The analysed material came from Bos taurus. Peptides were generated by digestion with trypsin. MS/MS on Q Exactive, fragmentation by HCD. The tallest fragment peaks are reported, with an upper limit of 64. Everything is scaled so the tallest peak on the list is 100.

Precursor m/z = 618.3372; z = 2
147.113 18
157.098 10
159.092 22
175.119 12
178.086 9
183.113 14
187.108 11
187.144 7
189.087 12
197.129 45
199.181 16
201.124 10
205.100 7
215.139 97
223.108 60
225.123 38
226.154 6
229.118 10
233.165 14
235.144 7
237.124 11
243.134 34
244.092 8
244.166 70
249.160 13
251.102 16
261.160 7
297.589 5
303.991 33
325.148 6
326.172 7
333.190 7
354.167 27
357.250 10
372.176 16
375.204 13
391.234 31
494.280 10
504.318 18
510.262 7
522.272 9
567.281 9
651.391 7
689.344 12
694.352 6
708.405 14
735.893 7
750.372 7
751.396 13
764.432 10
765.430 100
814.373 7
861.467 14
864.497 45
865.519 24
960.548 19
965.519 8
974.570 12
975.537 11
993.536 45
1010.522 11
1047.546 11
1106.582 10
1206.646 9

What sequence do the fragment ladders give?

The precursor ion (m/z 618.3372, charge 2+) has a neutral mass of 1234.660 Da.

The y ladder begins at 19.018 (water plus a proton) and is read from the C-terminus:
y1 147.113: +128.095 = K
y2 244.166: +97.053 = P
y3 391.234: +147.068 = F
y4 504.318: +113.084 = L/I
y5 651.391: +147.073 = F
y6 708.405: +57.014 = G
y7 765.430: +57.025 = G
y8 864.497: +99.067 = V
y9 993.536: +129.039 = E
From the last y ion to the intact peptide (MH+): 242.13 = a gap, perhaps E + L/I, or K + N

b series, read from the N-terminus, starting from a proton (1.007):
b2 243.134: +242.127 = a gap, perhaps E + L/I, or K + N
b3 372.176: +129.042 = E

Sequence with mass gaps: <242.127>EVGGFLFPK. Any L could be I.

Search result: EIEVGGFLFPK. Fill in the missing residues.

242.127 Da is EI, whose residues add up to 242.127.
Peptide mass: 1234.660 Da (calculated).

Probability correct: 0.99
Ions assigned:
147.113	y1
244.166	y2
391.234	y3
504.318	y4
651.391	y5
708.405	y6
765.430	y7
864.497	y8
993.536	y9
243.134	b2
372.176	b3
226.154	y2-H2O
975.537	y9-H2O
225.123	b2-H2O
354.167	b3-H2O
567.281	b6-H2O
215.139	a2
157.098	int VG
201.124	int EV-CO
229.118	int EV
233.165	int FL-CO
261.160	int FL
375.204	int GGFL